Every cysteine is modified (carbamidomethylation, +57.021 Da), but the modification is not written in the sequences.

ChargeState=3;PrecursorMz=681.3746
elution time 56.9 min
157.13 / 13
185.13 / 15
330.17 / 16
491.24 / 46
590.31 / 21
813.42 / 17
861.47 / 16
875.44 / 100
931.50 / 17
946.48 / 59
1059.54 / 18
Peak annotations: 875.44: y(9); 946.48: y(10); 491.24: y(5); 590.31: y(6); 813.42: b(8); 330.17: b(3); 185.13: int AL; 157.13: int AL-28
What it could be:
1. LSELLGAEVALAGDLVGESAK (90%)
PTMs: none; Formula: C89H152N22O32; Theoretical neutral mass: 2041.0943 Da; Precursor error: +3.8 ppm; Share of listed intensity explained: 85%; Cleavages seen: 6 of 20; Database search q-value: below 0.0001

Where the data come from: Sample source (organism): Amycolatopsis mediterranei S699. Sample details: material: cells. Protein cleavage by trypsin. Instrument: Q Exactive.